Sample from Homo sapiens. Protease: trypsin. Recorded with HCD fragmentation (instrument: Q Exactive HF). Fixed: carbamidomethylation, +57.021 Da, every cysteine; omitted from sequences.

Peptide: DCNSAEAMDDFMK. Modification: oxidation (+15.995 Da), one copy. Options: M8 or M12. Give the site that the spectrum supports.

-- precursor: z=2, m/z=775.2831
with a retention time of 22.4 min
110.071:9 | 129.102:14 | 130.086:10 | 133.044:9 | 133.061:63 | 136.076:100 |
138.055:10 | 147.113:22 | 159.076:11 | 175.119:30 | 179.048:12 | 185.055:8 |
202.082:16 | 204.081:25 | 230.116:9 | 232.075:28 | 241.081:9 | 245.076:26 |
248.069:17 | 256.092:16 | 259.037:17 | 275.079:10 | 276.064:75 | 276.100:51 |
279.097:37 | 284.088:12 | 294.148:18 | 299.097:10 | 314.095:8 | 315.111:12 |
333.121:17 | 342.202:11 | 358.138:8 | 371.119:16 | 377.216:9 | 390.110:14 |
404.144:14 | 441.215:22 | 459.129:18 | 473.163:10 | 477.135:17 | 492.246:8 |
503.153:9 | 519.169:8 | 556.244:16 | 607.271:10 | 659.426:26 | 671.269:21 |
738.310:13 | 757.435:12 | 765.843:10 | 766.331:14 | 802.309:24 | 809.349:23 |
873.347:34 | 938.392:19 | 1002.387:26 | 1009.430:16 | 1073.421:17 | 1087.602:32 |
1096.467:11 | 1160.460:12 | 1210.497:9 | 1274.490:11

The modified site is M12, giving DCNSAEAMDDFM(+15.99)K. The ions y2 at 294.148, y3 at 441.215 and y5 at 671.269 fit M12 and not M8.

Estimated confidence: 99%
Assignments: 147.113 is y1 | 294.148 is y2 | 441.215 is y3 | 556.244 is y4 | 671.269 is y5 | 802.309 is y6 | 873.347 is y7 | 1002.387 is y8 | 1073.421 is y9 | 1160.460 is y10 | 1274.490 is y11 | 276.064 is b2 | 390.110 is b3 | 477.135 is b4 | 129.102 is y1-H2O | 130.086 is y1-NH3 | 377.216 is y3-CH4SO | 492.246 is y4-CH4SO | 607.271 is y5-CH4SO | 738.310 is y6-CH4SO | 809.349 is y7-CH4SO | 938.392 is y8-CH4SO | 1009.430 is y9-CH4SO | 1210.497 is y11-CH4SO | 459.129 is b4-H2O | 248.069 is a2 | 133.044 is immonium C(cam)